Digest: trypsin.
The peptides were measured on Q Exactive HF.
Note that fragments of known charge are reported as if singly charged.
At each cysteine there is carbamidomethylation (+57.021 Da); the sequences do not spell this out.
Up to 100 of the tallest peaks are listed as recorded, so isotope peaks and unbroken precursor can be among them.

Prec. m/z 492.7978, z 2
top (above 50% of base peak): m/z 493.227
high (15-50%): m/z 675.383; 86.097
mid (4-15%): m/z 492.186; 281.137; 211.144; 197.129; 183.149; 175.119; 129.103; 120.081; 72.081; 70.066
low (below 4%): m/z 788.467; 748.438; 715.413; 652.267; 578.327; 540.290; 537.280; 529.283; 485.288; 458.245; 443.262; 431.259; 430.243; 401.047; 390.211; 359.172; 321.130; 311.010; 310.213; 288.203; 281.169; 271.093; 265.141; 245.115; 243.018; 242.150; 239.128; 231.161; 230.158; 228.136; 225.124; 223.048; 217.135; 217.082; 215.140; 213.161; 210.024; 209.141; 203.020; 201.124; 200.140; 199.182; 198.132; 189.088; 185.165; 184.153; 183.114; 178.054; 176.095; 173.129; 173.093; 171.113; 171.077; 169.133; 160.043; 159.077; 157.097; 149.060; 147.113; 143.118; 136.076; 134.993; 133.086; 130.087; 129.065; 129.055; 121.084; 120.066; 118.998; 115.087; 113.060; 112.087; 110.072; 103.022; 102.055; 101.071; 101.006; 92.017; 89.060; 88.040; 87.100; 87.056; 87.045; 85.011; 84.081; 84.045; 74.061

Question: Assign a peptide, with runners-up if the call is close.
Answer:
  VPLPFNVAK: confident, 99%

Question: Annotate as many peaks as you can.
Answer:
70.066: immonium P
72.081: immonium V
84.081: immonium K-NH3
86.097: immonium L/I
87.056: immonium N
87.100: immonium L/I isotope
120.081: immonium F
121.084: immonium F isotope
129.103: y1-H2O
130.087: y1-NH3
143.118: internal VA-CO
147.113: y1
169.133: a2
171.113: internal VA
183.149: internal PL-CO
184.153: internal PL-CO isotope
197.129: b2
198.132: b2 isotope
200.140: y2-H2O
201.124: y2-NH3
211.144: internal PL
310.213: b3
359.172: internal PFN
431.259: y4
443.262: y8++
578.327: y5
675.383: y6
788.467: y7

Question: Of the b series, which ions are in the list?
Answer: b2 and b3.

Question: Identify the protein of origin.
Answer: Sulfite reductase [NADPH] flavoprotein component (MET10, P39692, Saccharomyces cerevisiae), residues 282 to 290.

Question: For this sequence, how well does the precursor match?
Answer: Calculation gives m/z 492.7975, hence an error of +0.7 ppm.